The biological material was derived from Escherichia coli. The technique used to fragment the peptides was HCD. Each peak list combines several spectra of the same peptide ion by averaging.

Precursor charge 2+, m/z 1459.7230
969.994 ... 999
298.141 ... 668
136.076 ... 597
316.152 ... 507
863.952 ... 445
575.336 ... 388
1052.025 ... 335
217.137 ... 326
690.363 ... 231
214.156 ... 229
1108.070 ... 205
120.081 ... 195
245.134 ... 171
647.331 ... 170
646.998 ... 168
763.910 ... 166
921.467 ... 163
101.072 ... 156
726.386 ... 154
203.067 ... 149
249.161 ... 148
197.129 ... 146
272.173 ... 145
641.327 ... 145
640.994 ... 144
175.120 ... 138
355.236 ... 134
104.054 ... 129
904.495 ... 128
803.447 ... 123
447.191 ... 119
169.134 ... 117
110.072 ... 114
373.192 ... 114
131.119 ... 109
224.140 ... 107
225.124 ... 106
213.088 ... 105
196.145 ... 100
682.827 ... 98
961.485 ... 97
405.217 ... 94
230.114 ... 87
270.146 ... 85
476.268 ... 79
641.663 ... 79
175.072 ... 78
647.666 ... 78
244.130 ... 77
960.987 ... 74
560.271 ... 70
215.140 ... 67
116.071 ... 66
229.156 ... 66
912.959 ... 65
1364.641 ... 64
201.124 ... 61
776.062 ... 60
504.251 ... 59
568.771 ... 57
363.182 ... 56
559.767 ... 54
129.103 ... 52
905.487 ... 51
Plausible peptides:
  DSLM(ox)LQLYPDAELRESHTIDVLMGR - moderate
  DSLMLQLYP(ox)DAELRESHTIDVLMGR - very weak
From protein: Transcriptional regulatory protein PhoP (phoP, P23836)
Species: Escherichia coli
Marked peaks (best match): [(969.994, "y17²⁺"), (298.141, "b3-H2O"), (136.076, "imm Y"), (316.152, "b3"), (863.952, "y15²⁺"), (575.336, "y5"), (217.137, "int(LM-CO)"), (690.363, "y6"), (1108.070, "y19²⁺"), (245.134, "int(LM)"), (763.910, "y13²⁺"), (921.467, "y16²⁺"), (101.072, "imm Q"), (203.067, "b2"), (197.129, "int(TI-H2O)"), (175.120, "y1"), (355.236, "int(LQL)"), (104.054, "imm M"), (904.495, "y8"), (803.447, "y7"), (447.191, "int(YPDA)"), (110.072, "imm H"), (213.088, "int(PD)"), (961.485, "y17-NH3²⁺"), (405.217, "int(QLY)"), (476.268, "y4"), (175.072, "a2"), (960.987, "y17-H2O²⁺"), (215.140, "int(TI)"), (912.959, "y16-NH3²⁺"), (201.124, "int(SL)"), (363.182, "y3"), (905.487, "y8 iso1")]